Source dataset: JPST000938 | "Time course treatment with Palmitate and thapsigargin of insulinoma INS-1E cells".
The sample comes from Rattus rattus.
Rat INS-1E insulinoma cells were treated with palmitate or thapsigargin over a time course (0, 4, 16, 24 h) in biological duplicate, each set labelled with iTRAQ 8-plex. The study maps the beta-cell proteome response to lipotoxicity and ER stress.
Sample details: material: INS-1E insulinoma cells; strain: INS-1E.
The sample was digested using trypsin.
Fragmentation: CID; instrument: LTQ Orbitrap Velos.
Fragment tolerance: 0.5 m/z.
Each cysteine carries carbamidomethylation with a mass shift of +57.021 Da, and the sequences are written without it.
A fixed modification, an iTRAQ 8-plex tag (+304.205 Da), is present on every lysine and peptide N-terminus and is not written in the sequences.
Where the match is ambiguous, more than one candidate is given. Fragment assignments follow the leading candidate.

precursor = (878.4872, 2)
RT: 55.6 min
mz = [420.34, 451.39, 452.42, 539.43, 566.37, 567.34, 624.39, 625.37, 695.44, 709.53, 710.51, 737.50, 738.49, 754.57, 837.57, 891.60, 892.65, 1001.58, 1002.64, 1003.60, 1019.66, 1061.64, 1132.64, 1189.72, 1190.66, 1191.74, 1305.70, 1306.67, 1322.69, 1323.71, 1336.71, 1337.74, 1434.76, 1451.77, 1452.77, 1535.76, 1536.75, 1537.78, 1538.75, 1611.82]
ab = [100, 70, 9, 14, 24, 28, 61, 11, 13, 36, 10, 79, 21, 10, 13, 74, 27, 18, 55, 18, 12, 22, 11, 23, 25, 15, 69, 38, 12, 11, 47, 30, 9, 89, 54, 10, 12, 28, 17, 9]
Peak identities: y1 +K (451.39), y2 +D (566.37), y3 +E (695.44), y5 +PV (891.60), y6 +Q (1019.66), y7 +I (1132.64), y8 +G (1189.72), y9 +F (1336.71), b1 +D (420.34), b2 +F (567.34), b3 +G (624.39), b4 +I (737.50), b7 +QPV (1061.64), b8 +E (1190.66), b9 +D (1305.70), y6-H2O (1001.58), a2 (539.43), a4 (709.53), y1 M+1 (452.42), b3 M+1 (625.37), b4 M+1 (738.49), y5 M+1 (892.65), b8 M+1 (1191.74), b9 M+1 (1306.67), y9 M+1 (1337.74)
Assignment: DFGIQPVEDK 99%
Elemental formula: C65[13C]14H126N18[15N]2O24
Theoretical neutral mass: 1754.9664 Da
Precursor error: -3.7 ppm
Bond coverage: 8 of 9
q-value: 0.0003
Measured neutral mass: 1754.960 Da
Residues whose order the peaks leave open: P6-V7